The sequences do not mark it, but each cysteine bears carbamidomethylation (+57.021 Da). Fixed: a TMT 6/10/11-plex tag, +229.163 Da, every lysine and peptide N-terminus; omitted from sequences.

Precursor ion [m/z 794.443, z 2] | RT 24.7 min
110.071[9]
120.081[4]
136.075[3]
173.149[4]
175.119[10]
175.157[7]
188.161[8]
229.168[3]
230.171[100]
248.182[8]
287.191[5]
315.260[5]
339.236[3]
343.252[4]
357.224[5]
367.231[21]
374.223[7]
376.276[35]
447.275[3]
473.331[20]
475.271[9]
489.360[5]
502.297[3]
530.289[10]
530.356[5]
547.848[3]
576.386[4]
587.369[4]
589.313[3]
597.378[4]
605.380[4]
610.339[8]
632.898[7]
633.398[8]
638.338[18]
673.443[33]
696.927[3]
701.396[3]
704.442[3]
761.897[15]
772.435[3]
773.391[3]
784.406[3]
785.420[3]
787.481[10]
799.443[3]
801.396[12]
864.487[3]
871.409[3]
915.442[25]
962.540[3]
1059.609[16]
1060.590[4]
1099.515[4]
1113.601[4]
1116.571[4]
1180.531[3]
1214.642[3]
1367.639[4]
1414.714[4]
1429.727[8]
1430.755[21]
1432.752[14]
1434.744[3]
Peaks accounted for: Y immonium at 136.075, whole tag at 230.171, b(1) at 287.191, b(2) at 374.223, y(1) at 376.276, a(3) at 447.275, b(3) at 475.271, y(2) at 489.360, y(3) at 576.386, a(4) at 610.339, b(4) at 638.338, y(4) at 673.443, y(5) at 787.481, b(5) at 801.396, b(6) at 915.442, b(8) at 1099.515, y(7) at 1113.601, y(8) at 1214.642
Peptide: GSTYYNPSLK
Certainty: almost certain, 99%
Chemical formula: C67[13C]8H116N14[15N]2O21 | Calculated monoisotopic mass: 1586.8710 Da | Explained intensity: 50% | Backbone bonds with an ion: 9 of 9

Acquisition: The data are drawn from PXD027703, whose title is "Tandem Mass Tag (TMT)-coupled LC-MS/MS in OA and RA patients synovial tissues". Sample: Homo sapiens. Recorded for this sample: run type: fraction series; material: synovial tissue; mixed groups: rheumatoid arthritis pools and osteoarthritis pools; extract: high pH reversed-phase peptide fraction. The enzyme used for digestion was trypsin. How were the spectra acquired? On Q Exactive, using HCD.